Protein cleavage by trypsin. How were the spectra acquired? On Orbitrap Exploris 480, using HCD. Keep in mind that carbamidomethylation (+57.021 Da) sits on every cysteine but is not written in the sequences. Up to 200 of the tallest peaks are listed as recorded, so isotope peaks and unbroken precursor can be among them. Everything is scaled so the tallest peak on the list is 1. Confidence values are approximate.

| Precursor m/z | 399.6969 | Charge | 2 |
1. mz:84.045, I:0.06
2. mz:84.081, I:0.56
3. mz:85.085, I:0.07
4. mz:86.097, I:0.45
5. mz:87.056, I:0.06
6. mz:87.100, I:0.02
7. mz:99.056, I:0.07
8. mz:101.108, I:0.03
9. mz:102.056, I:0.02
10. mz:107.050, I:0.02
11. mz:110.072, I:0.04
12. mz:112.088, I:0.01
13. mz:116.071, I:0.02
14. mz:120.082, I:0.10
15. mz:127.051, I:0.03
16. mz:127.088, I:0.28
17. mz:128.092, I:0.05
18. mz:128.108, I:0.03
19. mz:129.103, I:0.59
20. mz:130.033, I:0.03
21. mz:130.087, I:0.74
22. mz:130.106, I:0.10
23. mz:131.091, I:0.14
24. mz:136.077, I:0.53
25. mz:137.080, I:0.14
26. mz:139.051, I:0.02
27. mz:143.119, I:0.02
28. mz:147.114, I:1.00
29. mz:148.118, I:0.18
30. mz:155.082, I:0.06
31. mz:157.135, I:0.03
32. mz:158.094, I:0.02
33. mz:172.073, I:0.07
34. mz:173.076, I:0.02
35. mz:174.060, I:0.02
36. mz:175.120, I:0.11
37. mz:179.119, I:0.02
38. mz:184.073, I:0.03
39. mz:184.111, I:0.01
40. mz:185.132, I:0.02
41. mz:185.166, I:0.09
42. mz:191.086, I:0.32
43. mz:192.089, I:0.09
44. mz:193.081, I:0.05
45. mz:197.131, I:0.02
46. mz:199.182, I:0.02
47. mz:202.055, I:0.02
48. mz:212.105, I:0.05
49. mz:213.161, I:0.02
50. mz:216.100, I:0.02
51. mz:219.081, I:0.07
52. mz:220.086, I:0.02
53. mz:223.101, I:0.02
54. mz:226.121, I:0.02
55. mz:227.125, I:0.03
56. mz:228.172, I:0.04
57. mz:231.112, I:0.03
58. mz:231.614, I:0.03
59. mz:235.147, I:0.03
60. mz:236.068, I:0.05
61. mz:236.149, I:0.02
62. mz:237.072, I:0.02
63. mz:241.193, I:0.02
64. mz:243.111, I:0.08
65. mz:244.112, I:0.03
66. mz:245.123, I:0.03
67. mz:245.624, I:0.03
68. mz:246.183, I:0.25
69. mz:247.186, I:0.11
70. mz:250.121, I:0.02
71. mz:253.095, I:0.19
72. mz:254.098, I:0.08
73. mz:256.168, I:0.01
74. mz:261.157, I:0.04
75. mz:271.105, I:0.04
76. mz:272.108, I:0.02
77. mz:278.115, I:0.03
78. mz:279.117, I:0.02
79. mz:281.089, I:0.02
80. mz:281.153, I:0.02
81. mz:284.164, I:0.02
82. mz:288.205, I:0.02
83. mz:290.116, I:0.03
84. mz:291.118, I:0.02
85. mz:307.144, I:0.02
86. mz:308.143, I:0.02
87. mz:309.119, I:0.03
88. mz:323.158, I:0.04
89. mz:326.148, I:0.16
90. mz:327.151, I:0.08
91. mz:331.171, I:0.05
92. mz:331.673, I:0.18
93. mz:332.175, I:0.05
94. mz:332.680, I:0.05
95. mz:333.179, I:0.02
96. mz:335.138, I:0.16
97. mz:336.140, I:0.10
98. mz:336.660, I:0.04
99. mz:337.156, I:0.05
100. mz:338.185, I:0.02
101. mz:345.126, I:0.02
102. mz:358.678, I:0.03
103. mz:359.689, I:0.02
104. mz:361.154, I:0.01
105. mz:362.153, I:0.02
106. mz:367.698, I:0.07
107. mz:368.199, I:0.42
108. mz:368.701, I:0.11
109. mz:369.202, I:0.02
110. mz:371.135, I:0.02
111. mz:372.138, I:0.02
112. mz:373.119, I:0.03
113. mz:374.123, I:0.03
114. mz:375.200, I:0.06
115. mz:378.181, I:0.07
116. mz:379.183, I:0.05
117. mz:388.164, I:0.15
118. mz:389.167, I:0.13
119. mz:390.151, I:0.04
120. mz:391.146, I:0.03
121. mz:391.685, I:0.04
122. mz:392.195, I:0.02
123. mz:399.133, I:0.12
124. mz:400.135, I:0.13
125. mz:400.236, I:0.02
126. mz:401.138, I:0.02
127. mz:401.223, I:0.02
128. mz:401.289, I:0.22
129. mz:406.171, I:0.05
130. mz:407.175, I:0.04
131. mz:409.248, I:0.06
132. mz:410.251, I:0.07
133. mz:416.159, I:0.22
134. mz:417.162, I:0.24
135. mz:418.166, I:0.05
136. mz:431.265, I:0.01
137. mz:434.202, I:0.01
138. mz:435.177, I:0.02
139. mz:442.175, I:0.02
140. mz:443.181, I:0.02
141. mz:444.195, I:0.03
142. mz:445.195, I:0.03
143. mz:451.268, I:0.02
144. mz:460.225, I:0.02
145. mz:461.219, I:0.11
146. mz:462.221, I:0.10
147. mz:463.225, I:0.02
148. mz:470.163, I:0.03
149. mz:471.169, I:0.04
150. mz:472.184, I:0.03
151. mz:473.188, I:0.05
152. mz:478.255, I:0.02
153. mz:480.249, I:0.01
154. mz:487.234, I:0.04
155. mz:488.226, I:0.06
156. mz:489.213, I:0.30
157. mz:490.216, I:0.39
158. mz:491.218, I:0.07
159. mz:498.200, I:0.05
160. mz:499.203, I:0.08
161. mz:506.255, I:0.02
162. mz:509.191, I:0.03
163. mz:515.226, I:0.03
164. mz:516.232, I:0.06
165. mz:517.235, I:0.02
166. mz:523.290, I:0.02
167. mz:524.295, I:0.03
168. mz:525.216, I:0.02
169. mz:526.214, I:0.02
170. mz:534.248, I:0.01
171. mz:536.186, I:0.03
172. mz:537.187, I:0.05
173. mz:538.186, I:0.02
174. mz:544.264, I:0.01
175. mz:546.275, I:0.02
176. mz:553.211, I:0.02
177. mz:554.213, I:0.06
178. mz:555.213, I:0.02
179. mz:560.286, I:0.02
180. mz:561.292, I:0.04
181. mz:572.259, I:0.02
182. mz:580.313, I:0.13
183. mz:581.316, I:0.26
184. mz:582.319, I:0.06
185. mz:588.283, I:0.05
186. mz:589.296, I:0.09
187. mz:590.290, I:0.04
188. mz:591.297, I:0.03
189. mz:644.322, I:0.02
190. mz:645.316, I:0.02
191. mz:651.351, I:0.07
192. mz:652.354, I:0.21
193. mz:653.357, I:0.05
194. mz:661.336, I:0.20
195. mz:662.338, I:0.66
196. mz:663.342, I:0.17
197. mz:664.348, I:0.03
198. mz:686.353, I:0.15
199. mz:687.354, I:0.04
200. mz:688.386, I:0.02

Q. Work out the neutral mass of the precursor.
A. Subtract 1.00728 from the m/z and multiply the result by 2: 797.379 Da.

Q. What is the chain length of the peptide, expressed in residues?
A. 7 residues long.

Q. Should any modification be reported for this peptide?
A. Yes, as follows: oxidation on M1.

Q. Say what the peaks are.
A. 147.114 [y1], 261.157 [y2], 523.290 [y4], 580.313 [y5], 651.351 [y6], 219.081 [b2], 129.103 [y1-H2O], 130.087 [y1-NH3], 155.082 [b2-CH4SO], 212.105 [b3-CH4SO], 588.283 [b6-CH4SO], 191.086 [a2], 367.698 [precursor-CH4SO++], 84.081 [immonium K-NH3], 87.056 [immonium N], 101.108 [immonium K], 136.077 [immonium Y], 85.085 [immonium K-NH3 iso1], 130.106 [y1-H2O iso1], 131.091 [y1-NH3 iso1], 137.080 [immonium Y iso1], 148.118 [y1 iso1], 192.089 [a2 iso1], 220.086 [b2 iso1]

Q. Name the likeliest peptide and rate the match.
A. M(ox)AGVYNK (0.95)

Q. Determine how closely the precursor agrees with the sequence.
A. The calculated m/z is 399.6944, so the error is +6.3 ppm.

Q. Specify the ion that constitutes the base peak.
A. mz=147.114; ion=y1; description=the last residue (K), charge 1+